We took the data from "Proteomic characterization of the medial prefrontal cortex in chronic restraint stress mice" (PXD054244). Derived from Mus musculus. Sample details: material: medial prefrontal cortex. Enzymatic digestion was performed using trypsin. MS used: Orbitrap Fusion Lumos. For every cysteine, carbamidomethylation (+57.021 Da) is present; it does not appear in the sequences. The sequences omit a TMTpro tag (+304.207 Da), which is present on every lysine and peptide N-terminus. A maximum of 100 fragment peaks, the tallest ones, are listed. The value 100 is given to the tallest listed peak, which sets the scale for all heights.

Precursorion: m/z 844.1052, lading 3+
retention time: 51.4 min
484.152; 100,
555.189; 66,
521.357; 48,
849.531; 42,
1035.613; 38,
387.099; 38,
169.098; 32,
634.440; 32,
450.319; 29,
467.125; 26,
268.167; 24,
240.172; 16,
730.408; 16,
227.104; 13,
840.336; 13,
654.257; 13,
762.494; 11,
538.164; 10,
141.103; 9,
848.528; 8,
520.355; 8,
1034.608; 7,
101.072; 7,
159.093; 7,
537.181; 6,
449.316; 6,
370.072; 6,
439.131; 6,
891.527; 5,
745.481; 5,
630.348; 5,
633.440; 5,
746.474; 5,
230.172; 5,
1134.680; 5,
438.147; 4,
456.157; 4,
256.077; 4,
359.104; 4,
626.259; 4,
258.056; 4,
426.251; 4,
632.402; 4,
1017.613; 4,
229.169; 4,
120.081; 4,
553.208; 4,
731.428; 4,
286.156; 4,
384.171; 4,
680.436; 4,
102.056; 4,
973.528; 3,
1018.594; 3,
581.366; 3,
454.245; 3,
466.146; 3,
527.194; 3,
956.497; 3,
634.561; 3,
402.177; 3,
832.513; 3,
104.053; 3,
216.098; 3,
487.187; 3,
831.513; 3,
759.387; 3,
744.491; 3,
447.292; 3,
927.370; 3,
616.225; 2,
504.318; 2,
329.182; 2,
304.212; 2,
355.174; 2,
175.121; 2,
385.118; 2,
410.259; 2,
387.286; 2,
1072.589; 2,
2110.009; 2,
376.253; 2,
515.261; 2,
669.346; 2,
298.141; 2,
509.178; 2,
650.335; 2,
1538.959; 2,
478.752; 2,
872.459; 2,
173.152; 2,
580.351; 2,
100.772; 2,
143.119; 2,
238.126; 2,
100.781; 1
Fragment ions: 175.121 -> y1; 630.348 -> y5; 759.387 -> y6; 872.459 -> y7; 973.528 -> y8; 1072.589 -> y9; 376.253 -> b1; 447.292 -> b2; 504.318 -> b3; 730.408 -> b5; 956.497 -> b7; 478.752 -> y8-NH3^2; 102.056 -> immonium E; 104.053 -> immonium M
Best match: AAGPEPEMEELVTIEPVCVR
Posterior probability: 90%
Chemical formula: C103[13C]7H181N25[15N]2O36S2
Calculated mass: 2529.2780 Da
Precursor error: +6.2 ppm
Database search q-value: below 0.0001
Source protein: DDHD domain containing 1 (Ddhd1, F8WIJ5)
Measured neutral mass: 2529.294 Da
Order not shown by the fragments: P4-E5, P6-E7, M8-L11, P16-V19